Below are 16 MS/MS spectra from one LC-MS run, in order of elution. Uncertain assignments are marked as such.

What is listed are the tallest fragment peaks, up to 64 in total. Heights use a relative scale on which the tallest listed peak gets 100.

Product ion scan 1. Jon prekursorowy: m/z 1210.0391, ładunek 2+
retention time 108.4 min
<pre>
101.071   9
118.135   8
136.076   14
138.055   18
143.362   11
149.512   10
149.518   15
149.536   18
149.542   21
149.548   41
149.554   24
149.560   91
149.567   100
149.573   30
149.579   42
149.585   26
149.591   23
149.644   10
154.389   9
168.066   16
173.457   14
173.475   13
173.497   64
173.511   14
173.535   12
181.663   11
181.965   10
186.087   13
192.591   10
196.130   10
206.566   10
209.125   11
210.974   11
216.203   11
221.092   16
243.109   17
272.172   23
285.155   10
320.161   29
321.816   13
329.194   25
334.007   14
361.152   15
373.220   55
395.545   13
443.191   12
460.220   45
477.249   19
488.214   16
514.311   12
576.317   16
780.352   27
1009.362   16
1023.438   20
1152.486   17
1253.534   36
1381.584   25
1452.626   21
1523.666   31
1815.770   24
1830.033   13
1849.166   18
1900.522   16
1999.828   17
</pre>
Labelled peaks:
272.172  y2
1999.828  y19
Best match: (tmtpro)-N(deam)EGETASEGDSVDSETSFPR
Match probability: 40%
Other contenders: none
Precursor neutral mass: 2418.064 Da

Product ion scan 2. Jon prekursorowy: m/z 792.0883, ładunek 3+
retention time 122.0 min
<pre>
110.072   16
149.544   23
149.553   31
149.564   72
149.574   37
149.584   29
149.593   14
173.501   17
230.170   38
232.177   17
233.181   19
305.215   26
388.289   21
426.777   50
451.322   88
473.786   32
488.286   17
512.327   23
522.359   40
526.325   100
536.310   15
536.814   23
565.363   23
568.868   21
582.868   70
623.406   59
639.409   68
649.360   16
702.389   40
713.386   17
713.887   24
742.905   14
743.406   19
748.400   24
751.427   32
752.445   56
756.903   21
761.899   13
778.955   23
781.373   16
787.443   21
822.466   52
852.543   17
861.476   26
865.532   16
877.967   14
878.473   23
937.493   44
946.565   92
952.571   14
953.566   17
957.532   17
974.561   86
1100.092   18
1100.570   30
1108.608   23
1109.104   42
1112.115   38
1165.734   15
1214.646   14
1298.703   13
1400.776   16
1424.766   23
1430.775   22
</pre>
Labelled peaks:
305.215  cleaved tag
536.310  y9^2
536.814  y9^2 M+1
743.406  y13^2
957.532  y8-17
974.561  y8
1100.092  b18^2
Best match: (tmtpro)-ADAQTPEEVGPSEASLRRR picked at isotope +1
Match probability: 50%
Other contenders: (tmtpro)-PGASPDPFGPPPQVPSRPNR [15%]
Another sequence also explains some of the peaks.
Precursor neutral mass: 2373.243 Da (M+1 peak)

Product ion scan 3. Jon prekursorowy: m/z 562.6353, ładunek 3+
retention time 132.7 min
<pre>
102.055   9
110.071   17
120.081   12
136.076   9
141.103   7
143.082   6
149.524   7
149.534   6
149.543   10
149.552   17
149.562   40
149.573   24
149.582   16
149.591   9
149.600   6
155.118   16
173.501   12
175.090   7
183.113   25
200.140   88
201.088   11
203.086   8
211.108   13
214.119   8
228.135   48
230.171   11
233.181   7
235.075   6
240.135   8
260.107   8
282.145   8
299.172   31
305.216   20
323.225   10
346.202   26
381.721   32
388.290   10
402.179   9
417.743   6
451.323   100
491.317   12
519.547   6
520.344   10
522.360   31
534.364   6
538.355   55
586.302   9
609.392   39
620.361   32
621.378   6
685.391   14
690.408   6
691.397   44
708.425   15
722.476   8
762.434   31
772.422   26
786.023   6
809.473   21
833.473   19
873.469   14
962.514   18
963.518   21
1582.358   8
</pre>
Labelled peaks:
200.140  a2
211.108  b2-17
228.135  b2
260.107  internal AMG
282.145  b3-17
299.172  b3
305.216  cleaved tag
402.179  internal MGVN
451.323  y1
520.344  y2-18
538.355  y2
586.302  b6
685.391  y3
708.425  y4-64
772.422  y4
809.473  y5-64
873.469  y5
Best match: NLAMGVNLTSM(ox)SK(tmtpro)
Match probability: 99%
Other contenders: none
Elemental formula: C64[13C]7H125N17[15N]2O23S2 | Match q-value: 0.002 | Protein match: Proliferating cell nuclear antigen (Pcna, P17918) | Location: 65-77 | Precursor neutral mass: 1684.884 Da

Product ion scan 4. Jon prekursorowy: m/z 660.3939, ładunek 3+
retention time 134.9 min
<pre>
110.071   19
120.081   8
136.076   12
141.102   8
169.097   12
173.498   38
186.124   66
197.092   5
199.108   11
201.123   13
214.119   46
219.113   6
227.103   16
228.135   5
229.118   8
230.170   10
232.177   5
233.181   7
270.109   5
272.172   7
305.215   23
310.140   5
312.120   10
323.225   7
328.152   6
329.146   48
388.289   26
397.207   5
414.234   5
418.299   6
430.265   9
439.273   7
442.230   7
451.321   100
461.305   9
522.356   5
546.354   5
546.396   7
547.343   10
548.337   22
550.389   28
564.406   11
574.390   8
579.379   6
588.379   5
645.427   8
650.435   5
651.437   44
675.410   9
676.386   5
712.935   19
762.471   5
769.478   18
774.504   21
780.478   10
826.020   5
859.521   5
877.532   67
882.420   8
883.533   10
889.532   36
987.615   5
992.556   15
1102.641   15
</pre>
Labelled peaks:
186.124  a2
197.092  b2-17
199.108  internal PE-28
201.123  internal TV
214.119  b2
227.103  internal PE
229.118  internal DI
305.215  cleaved tag
310.140  internal PET-18
312.120  b3-17
328.152  internal PET
329.146  b3
414.234  a4
430.265  y5-18^2
439.273  y5^2
442.230  b4
451.321  y1
546.396  internal LK(tmtpro)
548.337  internal K(tmtpro)D
550.389  y2
651.437  y3
712.935  y7^2
762.471  y4-18
769.478  y8^2
774.504  internal DILK(tmtpro)
780.478  y4
826.020  y9^2
859.521  y5-18
877.532  y5
883.533  y10^2
987.615  b6
992.556  y6
1102.641  b7
Best match: NVDILK(tmtpro)DPETVK(tmtpro)
Match probability: 99%
Other contenders: none
Elemental formula: C76[13C]14H153N17[15N]4O27 | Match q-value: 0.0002 | Protein match: Exportin-1 (Xpo1, Q6P5F9) | Location: 675-686 | Precursor neutral mass: 1978.160 Da

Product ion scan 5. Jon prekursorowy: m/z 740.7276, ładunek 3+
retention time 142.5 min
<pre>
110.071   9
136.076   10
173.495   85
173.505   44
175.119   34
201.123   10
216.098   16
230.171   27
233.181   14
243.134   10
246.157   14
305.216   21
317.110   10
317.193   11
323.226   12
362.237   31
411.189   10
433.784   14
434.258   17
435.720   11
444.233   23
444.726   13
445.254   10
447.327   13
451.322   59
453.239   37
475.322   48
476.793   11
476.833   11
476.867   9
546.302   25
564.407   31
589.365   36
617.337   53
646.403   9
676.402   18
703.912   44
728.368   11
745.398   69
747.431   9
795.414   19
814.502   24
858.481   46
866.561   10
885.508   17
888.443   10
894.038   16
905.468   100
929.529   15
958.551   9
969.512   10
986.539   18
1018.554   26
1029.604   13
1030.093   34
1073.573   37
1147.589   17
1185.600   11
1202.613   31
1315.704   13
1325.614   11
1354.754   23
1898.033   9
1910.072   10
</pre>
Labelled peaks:
175.119  y1
216.098  internal SQ
243.134  internal LE
246.157  y2
305.216  cleaved tag
317.110  internal SNN(deam)
317.193  y3
362.237  b1
445.254  y4
447.327  a2
475.322  b2
546.302  y5
589.365  b3
617.337  y6
676.402  b4
728.368  y7-17
745.398  y7
858.481  y8
888.443  b6-17
905.468  b6
969.512  y9-17
986.539  y9
1018.554  b7
1073.573  y10
1147.589  b8
1185.600  y11-17
1202.613  y11
1315.704  y12
Best match: (tmtpro)-GINSNN(deam)LESQLQATQAAR
Match probability: 85%
Other contenders: (tmtpro)-GINSN(deam)NLESQLQATQAAR [10%]
Positional isomers that this scan does not fully resolve.
Elemental formula: C85[13C]7H155N27[15N]2O34 | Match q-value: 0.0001 | Protein match: Importin subunit alpha-1 (Kpna2, P52293) | Location: 84-101 | Precursor neutral mass: 2219.161 Da

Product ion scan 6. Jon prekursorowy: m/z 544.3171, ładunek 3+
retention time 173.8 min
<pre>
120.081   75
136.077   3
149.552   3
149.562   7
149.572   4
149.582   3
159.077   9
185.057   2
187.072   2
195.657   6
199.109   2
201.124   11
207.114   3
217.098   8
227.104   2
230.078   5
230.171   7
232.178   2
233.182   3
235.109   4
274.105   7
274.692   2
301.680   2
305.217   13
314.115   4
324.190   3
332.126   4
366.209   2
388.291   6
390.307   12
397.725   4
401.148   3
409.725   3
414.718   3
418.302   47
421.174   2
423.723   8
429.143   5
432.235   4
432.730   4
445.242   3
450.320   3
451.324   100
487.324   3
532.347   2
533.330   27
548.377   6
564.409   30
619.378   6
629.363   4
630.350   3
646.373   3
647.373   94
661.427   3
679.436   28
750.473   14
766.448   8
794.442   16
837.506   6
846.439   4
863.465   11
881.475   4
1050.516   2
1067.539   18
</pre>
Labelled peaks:
120.081  imm F
159.077  internal SA
187.072  internal AD
207.114  internal FS-28
217.098  internal FS-18
230.078  internal N(deam)N
235.109  internal FS
274.105  internal SAD
305.217  cleaved tag
390.307  a1
418.302  b1
421.174  internal FSAD
451.324  y1
533.330  b2
564.409  y2
619.378  a3
629.363  b3-18
630.350  b3-17
647.373  b3
661.427  y3-18
679.436  y3
750.473  y4
766.448  a4
794.442  b4
837.506  y5
863.465  b5-18
881.475  b5
1050.516  b7-17
1067.539  b7
Best match: (tmtpro)-IN(deam)NFSADIK(tmtpro)
Match probability: 80%
Other contenders: (tmtpro)-INN(deam)FSADIK(tmtpro) [20%]
Positional isomers that this scan does not fully resolve.
Protein match: Plastin-3 (Pls3, Q99K51) | Location: 289-297 | Precursor neutral mass: 1629.929 Da

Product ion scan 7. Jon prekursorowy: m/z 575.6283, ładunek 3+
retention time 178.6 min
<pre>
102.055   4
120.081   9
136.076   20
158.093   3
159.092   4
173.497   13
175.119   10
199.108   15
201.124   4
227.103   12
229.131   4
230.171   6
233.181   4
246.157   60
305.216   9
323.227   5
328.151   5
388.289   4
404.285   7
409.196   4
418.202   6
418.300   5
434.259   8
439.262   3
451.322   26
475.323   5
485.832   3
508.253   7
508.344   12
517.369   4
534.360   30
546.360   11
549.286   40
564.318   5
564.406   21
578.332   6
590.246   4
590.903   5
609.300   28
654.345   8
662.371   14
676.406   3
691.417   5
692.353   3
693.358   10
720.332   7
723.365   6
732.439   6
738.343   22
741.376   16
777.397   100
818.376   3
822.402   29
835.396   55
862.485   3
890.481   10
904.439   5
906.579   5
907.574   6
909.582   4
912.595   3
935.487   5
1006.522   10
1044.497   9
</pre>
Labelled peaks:
102.055  imm E
120.081  imm F
158.093  y1-17
175.119  y1
199.108  internal PE-28
227.103  internal PE
229.131  y2-17
246.157  y2
305.216  cleaved tag
328.151  internal PET
409.196  y7-18^2
418.202  y7^2
434.259  b1
508.253  y4
549.286  b2
590.246  internal PETFD
609.300  y5
662.371  b3
720.332  y6-18
738.343  y6
777.397  b4
818.376  y7-17
835.396  y7
862.485  a5
890.481  b5
Best match: (tmtpro)-EDIDLPETFDAR
Match probability: 99%
Other contenders: none
Elemental formula: C69[13C]7H118N16[15N]2O27 | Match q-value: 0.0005 | Protein match: Cathepsin B (Ctsb, P10605) | Location: 76-87 | Precursor neutral mass: 1723.863 Da | Termini: one end was not made by the enzyme

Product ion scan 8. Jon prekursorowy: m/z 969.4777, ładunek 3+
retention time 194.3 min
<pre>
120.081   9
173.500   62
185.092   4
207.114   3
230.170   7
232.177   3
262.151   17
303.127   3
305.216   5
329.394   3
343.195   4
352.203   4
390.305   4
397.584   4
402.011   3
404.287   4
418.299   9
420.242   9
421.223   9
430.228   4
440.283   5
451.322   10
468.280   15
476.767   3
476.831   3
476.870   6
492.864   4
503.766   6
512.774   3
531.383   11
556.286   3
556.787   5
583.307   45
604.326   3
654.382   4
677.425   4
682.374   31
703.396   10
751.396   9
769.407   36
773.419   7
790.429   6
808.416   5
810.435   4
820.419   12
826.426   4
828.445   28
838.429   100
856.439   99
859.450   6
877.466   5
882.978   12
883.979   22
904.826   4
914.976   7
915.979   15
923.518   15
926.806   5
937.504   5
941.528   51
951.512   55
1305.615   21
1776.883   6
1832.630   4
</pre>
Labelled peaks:
120.081  imm F
262.151  y2
305.216  cleaved tag
420.242  b1
604.326  b3
703.396  b4
773.419  y7
790.429  b5
859.450  b6-18
877.466  b6
1305.615  y12
Best match: (tmtpro)-DPSVSSFSSSTLTPSSTC(cam)PSLVDSR picked at isotope +1
Match probability: 90%
Other contenders: none
Elemental formula: C115[13C]7H198N30[15N]2O47S | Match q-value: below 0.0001 | Protein match: Kinesin-like protein KIF1B (Kif1b, Q60575) | Location: 1618-1642 | Precursor neutral mass: 2905.411 Da (M+1 peak)

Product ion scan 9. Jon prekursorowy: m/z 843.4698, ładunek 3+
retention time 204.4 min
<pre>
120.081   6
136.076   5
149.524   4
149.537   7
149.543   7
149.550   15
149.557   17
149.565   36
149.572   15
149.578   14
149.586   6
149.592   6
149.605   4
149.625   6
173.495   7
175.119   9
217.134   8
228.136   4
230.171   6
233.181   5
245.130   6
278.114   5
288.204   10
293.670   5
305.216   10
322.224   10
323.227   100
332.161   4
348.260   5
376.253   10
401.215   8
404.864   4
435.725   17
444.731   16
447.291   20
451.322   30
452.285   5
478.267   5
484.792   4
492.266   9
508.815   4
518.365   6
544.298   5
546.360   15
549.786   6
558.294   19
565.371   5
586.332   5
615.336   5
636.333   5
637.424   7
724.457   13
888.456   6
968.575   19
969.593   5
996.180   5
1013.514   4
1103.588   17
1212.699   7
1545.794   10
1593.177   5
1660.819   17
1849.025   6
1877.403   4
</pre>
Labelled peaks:
120.081  imm F
293.670  b3^2
305.216  cleaved tag
332.161  internal SPF
401.215  b5^2
435.725  b6-18^2
444.731  b6^2
451.322  y1
484.792  y6^2
492.266  b7-18^2
549.786  b8-17^2
558.294  b8^2
586.332  b3
637.424  y3
724.457  y4
888.456  b6
968.575  y6
1212.699  y8
Best match: (tmtpro)-GSHTNSINISPFPFSSVK(tmtpro) picked at isotope +1
Match probability: 99%
Other contenders: none
Elemental formula: C102[13C]14H181N25[15N]4O33 | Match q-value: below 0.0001 | Protein match: DNA excision repair protein ERCC-6-like (Ercc6l, Q8BHK9) | Location: 1034-1051 | Precursor neutral mass: 2527.388 Da (M+1 peak)

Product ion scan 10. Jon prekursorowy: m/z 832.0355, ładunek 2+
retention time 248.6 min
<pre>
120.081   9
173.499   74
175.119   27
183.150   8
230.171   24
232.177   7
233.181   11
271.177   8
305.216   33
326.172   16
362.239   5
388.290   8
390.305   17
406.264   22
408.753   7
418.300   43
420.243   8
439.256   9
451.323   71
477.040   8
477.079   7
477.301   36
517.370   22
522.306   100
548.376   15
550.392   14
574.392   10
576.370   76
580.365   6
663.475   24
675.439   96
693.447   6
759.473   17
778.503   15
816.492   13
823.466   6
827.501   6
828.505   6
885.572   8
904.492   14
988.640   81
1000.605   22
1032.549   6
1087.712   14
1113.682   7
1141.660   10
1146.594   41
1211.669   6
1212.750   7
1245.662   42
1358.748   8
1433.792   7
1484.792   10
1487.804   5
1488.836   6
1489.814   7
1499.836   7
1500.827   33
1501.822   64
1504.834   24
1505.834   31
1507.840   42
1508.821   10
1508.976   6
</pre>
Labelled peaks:
305.216  cleaved tag
326.172  internal PLD
406.264  b1
439.256  internal PLDL
451.323  y1
477.301  b2
548.376  a3
550.392  y2
576.370  b3
663.475  y3
675.439  b4
778.503  y4
885.572  b6
988.640  y6
1000.605  b7
1087.712  y7
1113.682  b8
1212.750  b9
Best match: (tmtpro)-TAVVPLDLVK(tmtpro)
Match probability: 99%
Other contenders: none
Elemental formula: C65[13C]14H137N13[15N]4O20 | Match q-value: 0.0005 | Protein match: Solute carrier family 25 member 3 (Slc25a3, Q8VEM8) | Location: 76-85 | Precursor neutral mass: 1662.056 Da | Termini: one end was not made by the enzyme

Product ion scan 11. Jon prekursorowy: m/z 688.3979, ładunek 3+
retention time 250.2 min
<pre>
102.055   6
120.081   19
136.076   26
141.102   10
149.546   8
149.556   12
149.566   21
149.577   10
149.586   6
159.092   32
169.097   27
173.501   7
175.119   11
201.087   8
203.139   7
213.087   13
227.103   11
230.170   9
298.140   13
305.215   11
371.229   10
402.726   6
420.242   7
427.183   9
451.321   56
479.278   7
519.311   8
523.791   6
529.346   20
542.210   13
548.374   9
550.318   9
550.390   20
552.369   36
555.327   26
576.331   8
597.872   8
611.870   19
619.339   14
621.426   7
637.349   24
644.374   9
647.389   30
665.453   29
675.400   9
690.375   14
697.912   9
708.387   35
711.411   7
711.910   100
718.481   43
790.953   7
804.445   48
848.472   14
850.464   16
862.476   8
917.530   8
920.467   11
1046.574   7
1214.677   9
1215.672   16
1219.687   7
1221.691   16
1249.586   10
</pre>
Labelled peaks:
102.055  imm E
305.215  cleaved tag
420.242  b1
451.321  y1
519.311  b2
550.390  y2
576.331  b3
621.426  y3
718.481  y4
804.445  b5
917.530  b6
1046.574  b7
Best match: (tmtpro)-N(deam)VGLDIEAEVPAVK(tmtpro)
Match probability: 99%
Other contenders: none
Elemental formula: C80[13C]14H157N17[15N]4O29 | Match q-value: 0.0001 | Precursor neutral mass: 2062.172 Da

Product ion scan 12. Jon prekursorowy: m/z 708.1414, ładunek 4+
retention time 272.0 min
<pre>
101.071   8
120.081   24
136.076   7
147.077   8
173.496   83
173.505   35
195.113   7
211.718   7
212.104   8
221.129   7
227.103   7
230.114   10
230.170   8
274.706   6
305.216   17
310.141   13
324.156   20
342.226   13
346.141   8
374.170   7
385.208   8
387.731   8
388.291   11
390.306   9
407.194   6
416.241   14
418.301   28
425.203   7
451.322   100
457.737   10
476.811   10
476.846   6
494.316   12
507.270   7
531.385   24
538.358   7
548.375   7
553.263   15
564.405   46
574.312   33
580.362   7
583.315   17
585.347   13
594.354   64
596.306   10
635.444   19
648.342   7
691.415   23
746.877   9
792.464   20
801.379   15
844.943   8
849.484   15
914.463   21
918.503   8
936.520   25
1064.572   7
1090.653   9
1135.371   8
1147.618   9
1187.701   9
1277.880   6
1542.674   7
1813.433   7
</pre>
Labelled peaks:
101.071  imm Q
120.081  imm F
195.113  internal PP
212.104  internal QT-18
227.103  internal PE
230.114  internal QT
305.216  cleaved tag
324.156  internal PPE
374.170  internal TGSQ
390.306  a1
418.301  b1
425.203  internal PPET
451.322  y1
531.385  b2
553.263  internal PPETQ
564.405  y2
585.347  y8-18^2
594.354  y8^2
635.444  y3
691.415  b3
792.464  b4
849.484  b5
918.503  b6-18
936.520  b6
1064.572  b7
1090.653  y7
1147.618  b8-18
1187.701  y8
Best match: (tmtpro)-LLC(cam)TGSQTFESLPPETQALK(tmtpro) picked at isotope +1
Match probability: 99%
Other contenders: none
Elemental formula: C113[13C]14H208N26[15N]4O39S | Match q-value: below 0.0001 | Protein match: Elongation factor-like GTPase 1 (Efl1, Q8C0D5) | Location: 377-396 | Precursor neutral mass: 2828.536 Da (M+1 peak)

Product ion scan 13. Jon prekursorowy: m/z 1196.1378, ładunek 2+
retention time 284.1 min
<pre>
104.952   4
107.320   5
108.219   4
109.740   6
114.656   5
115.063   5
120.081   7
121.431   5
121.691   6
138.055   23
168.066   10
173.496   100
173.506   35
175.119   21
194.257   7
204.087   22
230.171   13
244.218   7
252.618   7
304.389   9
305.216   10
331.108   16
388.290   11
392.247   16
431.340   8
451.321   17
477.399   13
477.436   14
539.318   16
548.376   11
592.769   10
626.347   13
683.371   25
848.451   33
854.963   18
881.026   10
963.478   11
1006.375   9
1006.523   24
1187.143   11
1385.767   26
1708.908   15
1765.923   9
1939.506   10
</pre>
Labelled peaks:
120.081  imm F
175.119  y1
305.216  cleaved tag
392.247  b1
539.318  b2
626.347  b3
683.371  b4
848.451  y8
854.963  y16^2
963.478  y9
1006.523  b7
1187.143  parent-18^2
1385.767  y13
1708.908  y16
Best match: (tmtpro)-SFSGPPEPVLLDSSSILADR
Match probability: 90%
Other contenders: none
Elemental formula: C100[13C]7H172N24[15N]2O35 | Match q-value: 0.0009 | Protein match: Protein transport protein Sec23A (Sec23a, Q01405) | Location: 627-646 | Precursor neutral mass: 2390.261 Da | Termini: one end was not made by the enzyme

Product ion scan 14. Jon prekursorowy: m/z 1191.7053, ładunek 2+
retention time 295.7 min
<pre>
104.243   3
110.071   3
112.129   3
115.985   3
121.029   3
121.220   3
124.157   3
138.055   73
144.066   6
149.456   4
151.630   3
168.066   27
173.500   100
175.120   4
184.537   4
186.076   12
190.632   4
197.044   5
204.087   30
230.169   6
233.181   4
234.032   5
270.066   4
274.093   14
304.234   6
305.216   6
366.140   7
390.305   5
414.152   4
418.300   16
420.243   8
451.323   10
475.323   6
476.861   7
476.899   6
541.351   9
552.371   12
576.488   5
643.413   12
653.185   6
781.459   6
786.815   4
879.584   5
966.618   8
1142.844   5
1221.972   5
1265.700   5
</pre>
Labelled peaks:
305.216  cleaved tag
390.305  a1
418.300  b1
451.323  y1
475.323  b2
552.371  y2
643.413  b4
879.584  y5
966.618  y6
Best match: (tmtpro)-IGPAPAFAGDTISLTITK(tmtpro) picked at isotope +1
Match probability: 90%
Other contenders: none
Elemental formula: C97[13C]14H183N21[15N]4O31 | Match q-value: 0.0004 | Protein match: Fibulin-2 (Fbln2, P37889) | Location: 1143-1160 | Precursor neutral mass: 2381.396 Da (M+1 peak)

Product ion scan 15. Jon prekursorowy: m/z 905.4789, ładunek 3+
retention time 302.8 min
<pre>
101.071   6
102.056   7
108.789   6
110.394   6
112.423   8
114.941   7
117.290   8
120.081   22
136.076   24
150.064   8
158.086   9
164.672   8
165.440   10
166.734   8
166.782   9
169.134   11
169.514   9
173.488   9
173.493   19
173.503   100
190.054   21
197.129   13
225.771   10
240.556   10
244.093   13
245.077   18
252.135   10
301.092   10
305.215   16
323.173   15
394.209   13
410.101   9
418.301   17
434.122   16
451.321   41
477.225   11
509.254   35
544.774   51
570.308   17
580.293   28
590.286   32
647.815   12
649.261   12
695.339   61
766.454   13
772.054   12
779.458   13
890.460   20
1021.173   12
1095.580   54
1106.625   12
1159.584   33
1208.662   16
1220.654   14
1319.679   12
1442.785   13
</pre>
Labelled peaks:
305.215  cleaved tag
580.293  y10^2
695.339  b4
1095.580  y22-18^2
1159.584  b10
1208.662  y11-64
1442.785  b13
Best match: (tmtpro)-N(deam)SGMPPGAAAIAVLPVTLDTPM(ox)NR
Match probability: 55%
Other contenders: none
Precursor neutral mass: 2713.415 Da

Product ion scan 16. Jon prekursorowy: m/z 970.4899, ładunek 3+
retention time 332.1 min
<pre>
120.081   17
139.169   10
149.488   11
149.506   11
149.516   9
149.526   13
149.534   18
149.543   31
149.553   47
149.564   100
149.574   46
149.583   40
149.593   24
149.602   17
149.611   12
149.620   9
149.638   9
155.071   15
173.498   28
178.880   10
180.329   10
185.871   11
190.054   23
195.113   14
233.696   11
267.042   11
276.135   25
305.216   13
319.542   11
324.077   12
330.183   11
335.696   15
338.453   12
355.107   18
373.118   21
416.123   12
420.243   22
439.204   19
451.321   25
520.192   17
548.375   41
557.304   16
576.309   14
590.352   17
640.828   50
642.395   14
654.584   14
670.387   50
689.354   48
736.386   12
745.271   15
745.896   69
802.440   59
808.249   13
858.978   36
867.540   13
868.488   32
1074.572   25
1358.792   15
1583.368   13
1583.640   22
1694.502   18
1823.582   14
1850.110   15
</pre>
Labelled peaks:
120.081  imm F
276.135  y2-18
305.216  cleaved tag
335.696  b3^2
420.243  b1
439.204  internal PPPM(ox)
557.304  b2
576.309  b8^2
640.828  b9^2
642.395  a3
670.387  b3
689.354  b10^2
745.896  b11^2
802.440  b12^2
858.978  b13^2
868.488  b5
Best match: (tmtpro)-DHLPTPGEEPLILMC(cam)GPPPM(ox)IQF
Match probability: 55%
Other contenders: (tmtpro)-DHLPTPGEEPLILM(ox)C(cam)GPPPMIQF [25%]
Positional isomers that this scan does not fully resolve.
Precursor neutral mass: 2908.448 Da

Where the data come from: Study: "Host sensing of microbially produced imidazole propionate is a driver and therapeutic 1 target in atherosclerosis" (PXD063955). In terms of species, the sample is from Mus musculus. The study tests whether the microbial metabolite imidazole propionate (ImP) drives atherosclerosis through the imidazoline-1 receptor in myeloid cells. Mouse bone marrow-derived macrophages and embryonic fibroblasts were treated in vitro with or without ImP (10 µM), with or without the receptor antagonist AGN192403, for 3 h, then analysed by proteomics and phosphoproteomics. The sample was digested using trypsin. MS/MS on Orbitrap Fusion, fragmentation by HCD.